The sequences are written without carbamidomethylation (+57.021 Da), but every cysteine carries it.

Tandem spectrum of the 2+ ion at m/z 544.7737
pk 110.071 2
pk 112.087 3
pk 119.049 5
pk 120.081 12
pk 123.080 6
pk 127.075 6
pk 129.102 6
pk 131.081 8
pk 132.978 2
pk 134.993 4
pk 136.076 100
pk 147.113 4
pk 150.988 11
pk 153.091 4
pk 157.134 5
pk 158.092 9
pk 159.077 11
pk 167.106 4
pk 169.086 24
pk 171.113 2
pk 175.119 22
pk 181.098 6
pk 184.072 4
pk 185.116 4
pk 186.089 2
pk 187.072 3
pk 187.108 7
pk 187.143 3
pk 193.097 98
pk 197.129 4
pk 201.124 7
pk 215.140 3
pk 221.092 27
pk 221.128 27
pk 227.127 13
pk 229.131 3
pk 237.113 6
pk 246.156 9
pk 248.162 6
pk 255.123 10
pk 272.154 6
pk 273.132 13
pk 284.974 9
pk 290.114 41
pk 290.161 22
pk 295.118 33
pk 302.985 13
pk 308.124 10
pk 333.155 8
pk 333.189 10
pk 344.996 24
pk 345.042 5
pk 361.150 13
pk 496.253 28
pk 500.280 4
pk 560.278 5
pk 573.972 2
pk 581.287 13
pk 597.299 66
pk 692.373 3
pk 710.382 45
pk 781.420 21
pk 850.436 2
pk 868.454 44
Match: GYSALTYSAR (0.99)
Elemental formula: C48H73N13O16 | Precursor mass error: +2.8 ppm | Bonds covered: 8 of 9 | Protein match: NAD(P)H-quinone oxidoreductase subunit N (ndhN, Q31L05) | Location: 42-51
Fragment ions: 112.09 (imm. R-17) | 131.08 (SA-28 internal) | 136.08 (imm. Y) | 158.09 (y1-17) | 159.08 (SA internal) | 175.12 (y1) | 187.14 (LT-28 internal) | 193.10 (a2) | 197.13 (LT-18 internal) | 215.14 (LT internal) | 221.09 (b2) | 229.13 (y2-17) | 246.16 (y2) | 290.11 (b3-18) | 308.12 (b3) | 333.19 (y3) | 361.15 (b4-18) | 496.25 (y4) | 597.30 (y5) | 692.37 (y6-18) | 710.38 (y6) | 781.42 (y7) | 850.44 (y8-18) | 868.45 (y8)

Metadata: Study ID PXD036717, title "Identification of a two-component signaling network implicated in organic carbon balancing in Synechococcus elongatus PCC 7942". The sample is from Synechococcus elongatus PCC 7942 = FACHB-805. The peptides result from digestion with trypsin. MS/MS acquired on Q Exactive. Where isotope peaks gave a fragment's charge, it was converted to its singly charged m/z.